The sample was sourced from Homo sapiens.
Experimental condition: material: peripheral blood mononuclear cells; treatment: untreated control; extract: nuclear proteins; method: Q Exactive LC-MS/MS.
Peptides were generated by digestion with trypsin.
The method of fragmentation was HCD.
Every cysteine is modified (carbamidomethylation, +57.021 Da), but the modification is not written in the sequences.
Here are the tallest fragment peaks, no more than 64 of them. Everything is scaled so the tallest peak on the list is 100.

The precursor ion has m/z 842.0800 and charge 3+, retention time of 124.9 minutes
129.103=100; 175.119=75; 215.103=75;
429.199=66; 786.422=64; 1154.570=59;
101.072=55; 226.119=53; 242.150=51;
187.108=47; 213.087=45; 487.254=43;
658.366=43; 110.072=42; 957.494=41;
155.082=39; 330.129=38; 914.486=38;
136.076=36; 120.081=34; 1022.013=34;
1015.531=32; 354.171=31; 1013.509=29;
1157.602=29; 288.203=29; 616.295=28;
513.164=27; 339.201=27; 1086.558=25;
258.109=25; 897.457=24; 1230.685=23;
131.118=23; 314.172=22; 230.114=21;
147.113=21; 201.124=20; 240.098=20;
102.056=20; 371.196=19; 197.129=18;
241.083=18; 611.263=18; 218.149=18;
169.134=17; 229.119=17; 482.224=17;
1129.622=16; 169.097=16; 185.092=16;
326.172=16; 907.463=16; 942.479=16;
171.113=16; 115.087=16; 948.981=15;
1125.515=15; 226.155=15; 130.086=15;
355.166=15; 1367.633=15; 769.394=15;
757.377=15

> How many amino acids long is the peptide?
It has 21 residues.

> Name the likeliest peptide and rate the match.
1. (-17.03)-QELQETQERLEAATQQNQQLR (prob. 90%)

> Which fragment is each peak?
- 175.119: y1
- 786.422: y6
- 101.072: immonium Q
- 213.087: a2
- 658.366: y5
- 957.494: y16^2
- 914.486: y7
- 1022.013: y17^2
- 1015.531: y8
- 354.171: b3
- 1013.509: y17-NH3^2
- 1157.602: y10
- 288.203: y2
- 1086.558: y9
- 897.457: y7-NH3
- 314.172: internal LEA
- 102.056: immonium E
- 241.083: b2
- 611.263: b5
- 482.224: b4
- 326.172: a3
- 948.981: y16-NH3^2
- 1125.515: b9
- 1367.633: b11
- 769.394: y6-NH3

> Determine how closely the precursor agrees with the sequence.
The error is -5.2 ppm, given a calculated m/z of 842.0844.

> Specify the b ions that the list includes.
b2, b3, b4, b5, b9 and b11.